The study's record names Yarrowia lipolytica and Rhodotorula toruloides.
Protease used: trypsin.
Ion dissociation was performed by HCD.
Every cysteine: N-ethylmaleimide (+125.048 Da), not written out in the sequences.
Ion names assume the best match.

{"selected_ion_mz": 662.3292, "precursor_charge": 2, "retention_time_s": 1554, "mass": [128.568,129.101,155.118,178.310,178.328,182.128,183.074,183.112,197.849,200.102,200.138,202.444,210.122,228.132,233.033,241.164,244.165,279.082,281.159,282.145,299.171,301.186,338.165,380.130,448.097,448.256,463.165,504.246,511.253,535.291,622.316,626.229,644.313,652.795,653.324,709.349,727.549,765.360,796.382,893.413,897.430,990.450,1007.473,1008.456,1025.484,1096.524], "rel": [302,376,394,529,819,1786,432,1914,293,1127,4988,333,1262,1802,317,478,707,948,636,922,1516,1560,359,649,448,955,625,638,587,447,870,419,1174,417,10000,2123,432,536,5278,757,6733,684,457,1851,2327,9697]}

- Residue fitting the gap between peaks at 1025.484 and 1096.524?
  The separation is 71.040, consistent with alanine (A) at residue mass 71.037.

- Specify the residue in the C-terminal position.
  K (lysine).

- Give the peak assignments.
  244.165 is y2 | 301.186 is y3 | 448.256 is y4 | 535.291 is y5 | 622.316 is y6 | 709.349 is y7 | 796.382 is y8 | 897.430 is y9 | 1025.484 is y10 | 1096.524 is y11 | 228.132 is b2 | 299.171 is b3 | 129.101 is y1-H2O | 1007.473 is y10-H2O | 1008.456 is y10-NH3 | 504.246 is y10-H2O²⁺ | 210.122 is b2-H2O | 281.159 is b3-H2O | 282.145 is b3-NH3 | 511.253 is b5-NH3 | 200.138 is a2 | 653.324 is parent-H2O²⁺ | 200.102 is internal-AQ

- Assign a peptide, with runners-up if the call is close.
  QVAQTSSSSFGPK
Est. probability: 0.99